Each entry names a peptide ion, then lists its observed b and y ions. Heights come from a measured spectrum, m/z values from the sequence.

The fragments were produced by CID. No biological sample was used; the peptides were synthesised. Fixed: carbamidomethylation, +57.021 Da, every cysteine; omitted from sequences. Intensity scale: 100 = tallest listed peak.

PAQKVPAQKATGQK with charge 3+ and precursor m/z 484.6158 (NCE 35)
147.113 <8> "y1"
169.097 <15> "b2"
275.171 <8> "y2"
297.156 <27> "b3"
316.690 <8> "y6++"
332.193 <8> "y3"
346.708 <8> "b7++"
410.737 <8> "b8++"
425.251 <27> "b4"
433.241 <31> "y4"
464.764 <46> "y9++"
474.785 <12> "b9++"
504.278 <38> "y5"
510.303 <12> "b10++"
514.298 <27> "y10++"
524.319 <27> "b5"
560.827 <12> "b11++"
578.346 <58> "y11++"
589.338 <23> "b12++"
621.372 <4> "b6"
632.373 <27> "y6"
642.375 <100> "y12++"
653.367 <65> "b13++"
677.894 <42> "y13++"
692.409 <4> "b7"
760.431 <4> "y7"
820.468 <12> "b8"
928.521 <35> "y9"
1027.589 <4> "y10"

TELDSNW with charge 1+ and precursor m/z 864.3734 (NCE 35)
319.140 <9> "y2"
344.182 <8> "b3"
406.172 <12> "y3"
459.209 <30> "b4"
521.199 <22> "y4"
546.241 <37> "b5"
634.283 <74> "y5"
660.284 <100> "b6"
763.326 <4> "y6"

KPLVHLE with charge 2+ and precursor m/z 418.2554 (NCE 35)
148.060 <25> "y1"
226.155 <7> "b2"
249.140 <2> "y4++"
261.145 <54> "y2"
288.187 <22> "b5++"
305.682 <2> "y5++"
339.239 <4> "b3"
344.729 <68> "b6++"
354.208 <28> "y6++"
398.203 <21> "y3"
438.307 <10> "b4"
497.272 <9> "y4"
575.366 <100> "b5"
610.356 <12> "y5"
688.450 <46> "b6"
707.409 <97> "y6"

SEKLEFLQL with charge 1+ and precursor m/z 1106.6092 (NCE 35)
345.177 <2> "b3"
458.261 <9> "b4"
587.304 <23> "b5"
649.356 <3> "y5"
734.372 <43> "b6"
762.440 <4> "y6"
847.456 <100> "b7"
890.535 <18> "y7"
975.515 <85> "b8"

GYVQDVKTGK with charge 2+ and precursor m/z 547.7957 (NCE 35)
204.134 <5> "y2"
221.092 <33> "b2"
305.182 <23> "y3"
320.160 <18> "b3"
388.219 <11> "y7++"
433.277 <18> "y4"
437.753 <100> "y8++"
448.219 <5> "b4"
519.285 <12> "y9++"
532.345 <34> "y5"
563.246 <8> "b5"
647.372 <58> "y6"
662.314 <16> "b6"
775.431 <68> "y7"
790.409 <2> "b7"
874.499 <23> "y8"
891.457 <8> "b8"
948.479 <5> "b9"

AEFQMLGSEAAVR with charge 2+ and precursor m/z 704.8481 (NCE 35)
274.187 <8> "y2"
345.224 <11> "y3"
348.155 <5> "b3"
416.262 <15> "y4"
467.245 <1> "y9++"
476.214 <6> "b4"
531.274 <9> "y10++"
545.304 <14> "y5"
604.808 <55> "y11++"
607.254 <25> "b5"
632.336 <25> "y6"
669.330 <3> "y12++"
689.358 <100> "y7"
720.339 <30> "b6"
777.360 <12> "b7"
802.442 <51> "y8"
864.392 <7> "b8"
933.482 <37> "y9"
993.435 <8> "b9"
1061.541 <10> "y10"
1064.472 <14> "b10"
1135.509 <12> "b11"
1208.609 <5> "y11"
1234.577 <19> "b12"

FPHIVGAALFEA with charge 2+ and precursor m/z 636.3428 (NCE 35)
219.098 <4> "y2"
366.166 <10> "y3"
453.763 <7> "b9++"
479.250 <4> "y4"
495.271 <5> "b4"
514.282 <2> "y10++"
527.298 <13> "b10++"
550.287 <6> "y5"
562.809 <9> "y11++"
591.819 <100> "b11++"
594.340 <11> "b5"
621.324 <2> "y6"
651.361 <1> "b6"
678.346 <6> "y7"
722.398 <9> "b7"
777.414 <3> "y8"
793.436 <13> "b8"
906.520 <42> "b9"
1053.588 <45> "b10"
1124.610 <9> "y11"

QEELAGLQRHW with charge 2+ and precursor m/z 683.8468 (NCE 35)
205.097 <15> "y1"
258.108 <8> "b2"
342.156 <13> "y2"
370.204 <15> "y5++"
387.151 <10> "b3"
398.714 <5> "y6++"
434.233 <5> "y7++"
490.775 <10> "y8++"
498.257 <21> "y3"
500.235 <13> "b4"
513.272 <5> "b9++"
555.296 <33> "y9++"
571.272 <21> "b5"
581.802 <100> "b10++"
619.817 <36> "y10++"
626.316 <41> "y4"
628.294 <21> "b6"
739.400 <13> "y5"
741.378 <15> "b7"
796.421 <46> "y6"
867.458 <31> "y7"
869.436 <10> "b8"
980.542 <13> "y8"
1025.537 <8> "b9"
1109.585 <5> "y9"
1162.596 <15> "b10"

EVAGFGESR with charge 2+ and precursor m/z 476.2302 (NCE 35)
175.119 <2> "y1"
229.118 <5> "b2"
262.151 <11> "y2"
298.145 <3> "y5++"
300.155 <2> "b3"
326.656 <2> "y6++"
362.175 <30> "y7++"
391.194 <6> "y3"
411.709 <1> "y8++"
448.215 <100> "y4"
504.245 <5> "b5"
595.283 <14> "y5"
652.305 <19> "y6"
723.342 <22> "y7"

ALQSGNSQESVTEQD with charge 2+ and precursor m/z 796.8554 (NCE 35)
262.103 <17> "y2"
313.187 <4> "b3"
391.146 <7> "y3"
400.219 <2> "b4"
457.241 <2> "b5"
492.194 <55> "y4"
571.283 <11> "b6"
591.262 <8> "y5"
658.315 <7> "b7"
678.294 <36> "y6"
786.374 <10> "b8"
807.337 <7> "y7"
915.417 <36> "b9"
935.395 <9> "y8"
1002.449 <9> "b10"
1022.427 <14> "y9"
1101.517 <100> "b11"
1136.470 <2> "y10"
1193.492 <5> "y11"
1202.565 <24> "b12"
1280.524 <14> "y12"
1331.607 <28> "b13"

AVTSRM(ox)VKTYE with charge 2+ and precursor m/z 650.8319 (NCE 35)
272.160 <2> "b3"
311.124 <25> "y2"
393.689 <9> "y6++"
412.171 <9> "y3"
445.250 <9> "b8++"
495.774 <73> "b9++"
515.294 <7> "b5"
540.266 <29> "y4"
565.779 <27> "y9++"
577.305 <59> "b10++"
615.313 <14> "y10++"
639.335 <4> "y5"
662.329 <4> "b6"
761.397 <46> "b7"
889.492 <100> "b8"
990.540 <17> "b9"
1029.503 <5> "y8"
1130.551 <8> "y9"

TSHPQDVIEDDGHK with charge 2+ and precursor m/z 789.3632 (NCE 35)
326.146 <27> "b3"
341.193 <15> "y3"
423.199 <1> "b4"
456.220 <21> "y4"
456.725 <6> "y8++"
514.238 <2> "y9++"
551.257 <6> "b5"
561.757 <2> "b10++"
571.247 <7> "y5"
619.270 <2> "b11++"
626.794 <28> "y11++"
647.781 <2> "b12++"
666.284 <14> "b6"
695.323 <64> "y12++"
700.290 <17> "y6"
716.310 <28> "b13++"
738.839 <2> "y13++"
765.353 <11> "b7"
813.374 <15> "y7"
878.437 <12> "b8"
912.442 <17> "y8"
1007.479 <8> "b9"
1027.469 <12> "y9"
1122.506 <20> "b10"
1155.528 <6> "y10"
1237.533 <20> "b11"
1252.580 <100> "y11"
1294.555 <8> "b12"
1431.614 <1> "b13"

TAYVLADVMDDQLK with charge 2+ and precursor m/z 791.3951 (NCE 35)
260.197 <3> "y2"
336.155 <16> "b3"
388.255 <4> "y3"
435.224 <18> "b4"
503.282 <23> "y4"
548.308 <23> "b5"
574.287 <4> "y10++"
618.309 <52> "y5"
619.345 <36> "b6"
623.821 <2> "y11++"
705.353 <37> "y12++"
734.372 <19> "b7"
749.350 <75> "y6"
833.440 <35> "b8"
848.418 <28> "y7"
963.445 <87> "y8"
964.481 <57> "b9"
1034.482 <100> "y9"
1079.508 <12> "b10"
1147.566 <69> "y10"
1194.535 <6> "b11"
1246.635 <18> "y11"
1322.593 <7> "b12"
1409.698 <4> "y12"
1435.677 <18> "b13"

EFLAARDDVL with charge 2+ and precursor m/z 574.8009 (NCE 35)
231.170 <8> "y2"
277.118 <10> "b2"
344.692 <5> "b6++"
380.203 <1> "y7++"
390.202 <7> "b3"
436.745 <8> "y8++"
459.719 <7> "b8++"
461.224 <8> "y4"
509.254 <100> "b9++"
510.280 <2> "y9++"
532.277 <3> "b5"
617.325 <22> "y5"
688.362 <40> "y6"
759.400 <39> "y7"
803.405 <1> "b7"
872.484 <21> "y8"
918.432 <13> "b8"
1017.500 <22> "b9"